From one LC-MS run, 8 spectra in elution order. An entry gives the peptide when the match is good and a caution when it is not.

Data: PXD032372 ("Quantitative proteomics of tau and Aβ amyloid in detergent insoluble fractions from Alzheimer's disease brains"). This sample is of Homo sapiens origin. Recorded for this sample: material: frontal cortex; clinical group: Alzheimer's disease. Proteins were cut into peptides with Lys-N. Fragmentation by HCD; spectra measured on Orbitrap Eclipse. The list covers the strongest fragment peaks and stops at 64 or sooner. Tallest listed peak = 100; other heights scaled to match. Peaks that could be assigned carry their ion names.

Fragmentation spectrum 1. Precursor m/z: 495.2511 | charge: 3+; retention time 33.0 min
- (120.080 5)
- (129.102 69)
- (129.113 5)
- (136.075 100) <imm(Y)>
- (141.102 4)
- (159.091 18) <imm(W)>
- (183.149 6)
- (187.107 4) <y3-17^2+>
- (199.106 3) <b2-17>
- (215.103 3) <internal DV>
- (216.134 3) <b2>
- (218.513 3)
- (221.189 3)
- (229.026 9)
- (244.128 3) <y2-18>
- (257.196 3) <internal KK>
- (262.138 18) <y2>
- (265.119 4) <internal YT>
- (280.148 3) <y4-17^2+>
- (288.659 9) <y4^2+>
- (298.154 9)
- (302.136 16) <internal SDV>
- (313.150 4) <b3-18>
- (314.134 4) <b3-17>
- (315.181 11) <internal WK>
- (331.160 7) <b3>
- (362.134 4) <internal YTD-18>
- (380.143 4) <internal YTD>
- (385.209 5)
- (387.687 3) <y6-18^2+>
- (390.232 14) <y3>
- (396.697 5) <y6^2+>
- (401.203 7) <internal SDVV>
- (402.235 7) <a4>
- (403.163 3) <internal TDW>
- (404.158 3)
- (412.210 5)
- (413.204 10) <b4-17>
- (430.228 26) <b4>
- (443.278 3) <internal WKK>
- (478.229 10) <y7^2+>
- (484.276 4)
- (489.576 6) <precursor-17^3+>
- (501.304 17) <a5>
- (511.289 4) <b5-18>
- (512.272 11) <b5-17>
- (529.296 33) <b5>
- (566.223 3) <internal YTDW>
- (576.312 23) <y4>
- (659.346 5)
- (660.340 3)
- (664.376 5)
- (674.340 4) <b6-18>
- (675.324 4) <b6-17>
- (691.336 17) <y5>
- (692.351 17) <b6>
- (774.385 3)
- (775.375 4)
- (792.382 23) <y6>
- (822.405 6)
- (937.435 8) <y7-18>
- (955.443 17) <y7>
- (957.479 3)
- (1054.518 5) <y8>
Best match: KSDVVYTDWKKD - very strong, 99%
Calculated mass: 1482.7355 Da | Explained intensity: 76% | Source protein: Alpha-1-acid glycoprotein 1 (ORM1, P02763) | Position in protein: 170-181 | Species: Homo sapiens

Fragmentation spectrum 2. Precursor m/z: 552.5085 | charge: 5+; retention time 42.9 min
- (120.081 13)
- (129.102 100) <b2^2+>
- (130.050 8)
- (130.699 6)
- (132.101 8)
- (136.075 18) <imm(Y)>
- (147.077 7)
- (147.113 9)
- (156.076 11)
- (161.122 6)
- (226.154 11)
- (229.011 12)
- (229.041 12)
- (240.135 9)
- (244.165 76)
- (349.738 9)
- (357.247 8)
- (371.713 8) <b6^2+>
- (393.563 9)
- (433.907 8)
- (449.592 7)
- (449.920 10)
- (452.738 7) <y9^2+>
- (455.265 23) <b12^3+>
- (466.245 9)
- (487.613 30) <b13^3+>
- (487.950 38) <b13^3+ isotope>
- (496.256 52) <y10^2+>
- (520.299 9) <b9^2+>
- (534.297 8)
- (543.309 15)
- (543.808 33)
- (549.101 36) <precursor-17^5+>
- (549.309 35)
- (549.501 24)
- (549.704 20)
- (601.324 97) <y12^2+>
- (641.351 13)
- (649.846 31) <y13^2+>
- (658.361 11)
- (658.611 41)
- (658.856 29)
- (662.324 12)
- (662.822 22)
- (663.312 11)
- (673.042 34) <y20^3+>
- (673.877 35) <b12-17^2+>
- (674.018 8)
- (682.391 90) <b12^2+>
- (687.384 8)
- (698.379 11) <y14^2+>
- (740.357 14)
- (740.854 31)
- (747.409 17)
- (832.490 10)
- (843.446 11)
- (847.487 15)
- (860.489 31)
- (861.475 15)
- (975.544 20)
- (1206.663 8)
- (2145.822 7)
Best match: KKREEAPSLRPAPPPISGGGYRARPA - strong, 90%
Calculated mass: 2757.5151 Da | Explained intensity: 46% | Source protein: Fibrinogen beta chain (FGB, P02675) | Position in protein: 51-76 | Species: Homo sapiens
Another precursor seems to contribute: KQDVYLLPK/2 at m/z 552.33, with y1 147.113, y2 244.165, y3 357.247, y7 847.487, b7 860.489, y8 975.544

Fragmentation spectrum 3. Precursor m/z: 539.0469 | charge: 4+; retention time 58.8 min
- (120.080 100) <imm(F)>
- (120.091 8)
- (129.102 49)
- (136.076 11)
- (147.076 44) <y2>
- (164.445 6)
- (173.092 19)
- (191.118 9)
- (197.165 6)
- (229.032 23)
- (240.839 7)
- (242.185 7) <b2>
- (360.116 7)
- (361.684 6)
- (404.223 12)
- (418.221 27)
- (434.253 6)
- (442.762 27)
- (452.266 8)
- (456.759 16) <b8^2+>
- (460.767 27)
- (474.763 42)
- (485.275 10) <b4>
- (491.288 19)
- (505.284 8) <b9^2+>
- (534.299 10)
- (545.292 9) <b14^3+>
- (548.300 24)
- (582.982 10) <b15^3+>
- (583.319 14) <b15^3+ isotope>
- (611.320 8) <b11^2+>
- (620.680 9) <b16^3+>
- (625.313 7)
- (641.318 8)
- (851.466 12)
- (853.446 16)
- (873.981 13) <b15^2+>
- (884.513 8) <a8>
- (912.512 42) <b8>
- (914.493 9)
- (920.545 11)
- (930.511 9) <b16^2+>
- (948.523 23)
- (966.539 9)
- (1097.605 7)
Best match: KIQDKEGIPPDQQRLIFAG - very strong, 99%
Calculated mass: 2152.1641 Da | Explained intensity: 40%

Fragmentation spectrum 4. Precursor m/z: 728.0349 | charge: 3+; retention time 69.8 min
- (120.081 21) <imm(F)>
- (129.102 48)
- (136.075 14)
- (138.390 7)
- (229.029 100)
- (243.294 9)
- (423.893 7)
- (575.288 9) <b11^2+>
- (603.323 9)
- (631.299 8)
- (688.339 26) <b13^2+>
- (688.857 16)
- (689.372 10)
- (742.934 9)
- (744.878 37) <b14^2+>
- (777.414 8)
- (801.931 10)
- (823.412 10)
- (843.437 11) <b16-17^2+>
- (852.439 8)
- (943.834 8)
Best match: KVFGERFGGGNPELLTQM[Oxidation]VS - weak, 60%

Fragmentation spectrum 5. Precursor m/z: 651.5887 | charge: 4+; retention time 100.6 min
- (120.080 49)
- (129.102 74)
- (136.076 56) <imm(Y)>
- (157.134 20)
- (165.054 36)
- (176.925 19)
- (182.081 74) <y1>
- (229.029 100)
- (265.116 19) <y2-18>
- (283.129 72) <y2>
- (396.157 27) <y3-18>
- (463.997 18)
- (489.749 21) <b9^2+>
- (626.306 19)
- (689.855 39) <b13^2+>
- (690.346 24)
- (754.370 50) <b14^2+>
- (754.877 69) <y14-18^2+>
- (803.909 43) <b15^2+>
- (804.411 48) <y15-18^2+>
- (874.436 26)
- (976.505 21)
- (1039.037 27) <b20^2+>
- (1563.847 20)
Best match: KGGIRYSTDVSVDEVKALASLMTY - strong, 90%
Calculated mass: 2602.3313 Da | Explained intensity: 56%

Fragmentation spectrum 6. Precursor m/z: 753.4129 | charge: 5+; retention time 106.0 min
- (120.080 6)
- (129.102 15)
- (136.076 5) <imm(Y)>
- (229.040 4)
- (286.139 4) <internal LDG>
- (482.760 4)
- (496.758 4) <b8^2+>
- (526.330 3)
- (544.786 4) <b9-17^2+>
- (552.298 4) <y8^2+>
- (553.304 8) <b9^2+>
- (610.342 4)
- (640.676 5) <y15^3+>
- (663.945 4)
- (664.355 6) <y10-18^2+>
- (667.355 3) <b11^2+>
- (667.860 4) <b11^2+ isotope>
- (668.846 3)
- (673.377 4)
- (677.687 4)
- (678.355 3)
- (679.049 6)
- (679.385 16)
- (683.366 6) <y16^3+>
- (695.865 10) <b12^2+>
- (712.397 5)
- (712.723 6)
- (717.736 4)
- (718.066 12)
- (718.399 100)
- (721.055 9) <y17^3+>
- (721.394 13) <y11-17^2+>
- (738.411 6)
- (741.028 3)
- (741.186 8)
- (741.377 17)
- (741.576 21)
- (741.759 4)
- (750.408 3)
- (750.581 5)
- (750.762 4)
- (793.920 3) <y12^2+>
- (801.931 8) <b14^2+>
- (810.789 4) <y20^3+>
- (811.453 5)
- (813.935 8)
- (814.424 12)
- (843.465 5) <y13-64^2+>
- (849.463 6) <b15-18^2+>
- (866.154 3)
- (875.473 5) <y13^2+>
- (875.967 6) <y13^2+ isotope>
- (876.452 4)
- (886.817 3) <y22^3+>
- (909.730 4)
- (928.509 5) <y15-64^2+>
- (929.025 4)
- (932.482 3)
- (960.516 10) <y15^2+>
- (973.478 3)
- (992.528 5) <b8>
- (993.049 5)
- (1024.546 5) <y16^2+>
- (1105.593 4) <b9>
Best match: KDTTRYQVLLDGLVLQGLYQLLEPRM[Oxidation]IVRC[Carbamidomethyl]R - strong, 90%
Calculated mass: 3762.0437 Da | Explained intensity: 32% | Source protein: V-type proton ATPase subunit E 1 (ATP6V1E1, P36543) | Position in protein: 107-137 | Species: Homo sapiens

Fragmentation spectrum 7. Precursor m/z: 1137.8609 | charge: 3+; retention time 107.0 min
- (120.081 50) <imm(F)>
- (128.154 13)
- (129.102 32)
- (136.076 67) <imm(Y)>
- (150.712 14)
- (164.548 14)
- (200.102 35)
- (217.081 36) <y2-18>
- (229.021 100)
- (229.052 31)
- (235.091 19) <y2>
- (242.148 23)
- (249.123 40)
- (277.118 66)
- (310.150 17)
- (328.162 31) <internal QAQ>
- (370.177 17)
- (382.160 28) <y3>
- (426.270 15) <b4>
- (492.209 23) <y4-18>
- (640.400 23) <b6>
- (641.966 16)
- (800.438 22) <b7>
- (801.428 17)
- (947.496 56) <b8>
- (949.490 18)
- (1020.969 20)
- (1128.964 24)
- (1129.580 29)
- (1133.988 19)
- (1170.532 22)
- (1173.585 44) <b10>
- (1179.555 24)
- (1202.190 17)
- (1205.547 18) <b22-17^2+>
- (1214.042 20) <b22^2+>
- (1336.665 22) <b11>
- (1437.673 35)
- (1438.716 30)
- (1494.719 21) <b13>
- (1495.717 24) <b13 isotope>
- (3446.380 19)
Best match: KSPLTIC[Carbamidomethyl]FPEYTGPNTYEDAAAYIQAQFES - strong, 90%
Calculated mass: 3410.5653 Da | Explained intensity: 43% | Source protein: Guanine nucleotide-binding protein G(o) subunit alpha (GNAO1, P09471) | Position in protein: 281-310 | Species: Homo sapiens

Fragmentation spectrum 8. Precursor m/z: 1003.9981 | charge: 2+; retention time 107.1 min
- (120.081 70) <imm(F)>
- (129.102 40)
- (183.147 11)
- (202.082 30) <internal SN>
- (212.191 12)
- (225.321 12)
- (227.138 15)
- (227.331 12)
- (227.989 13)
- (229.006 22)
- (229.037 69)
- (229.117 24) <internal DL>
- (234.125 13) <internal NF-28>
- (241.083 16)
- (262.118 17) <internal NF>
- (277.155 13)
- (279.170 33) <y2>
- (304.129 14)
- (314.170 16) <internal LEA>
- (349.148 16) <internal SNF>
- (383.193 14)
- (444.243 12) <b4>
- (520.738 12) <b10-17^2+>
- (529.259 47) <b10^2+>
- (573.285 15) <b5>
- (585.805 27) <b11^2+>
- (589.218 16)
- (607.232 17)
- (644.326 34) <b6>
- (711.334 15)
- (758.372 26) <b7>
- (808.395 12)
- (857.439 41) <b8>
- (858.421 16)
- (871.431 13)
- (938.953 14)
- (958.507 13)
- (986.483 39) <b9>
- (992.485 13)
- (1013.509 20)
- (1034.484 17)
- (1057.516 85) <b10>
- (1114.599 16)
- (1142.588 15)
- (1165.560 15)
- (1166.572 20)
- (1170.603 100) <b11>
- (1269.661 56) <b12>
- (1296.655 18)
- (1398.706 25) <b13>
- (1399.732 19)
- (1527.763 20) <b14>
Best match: KSDLEANVEALVEESNFL - very strong, 99%
Calculated mass: 2005.9844 Da | Explained intensity: 59%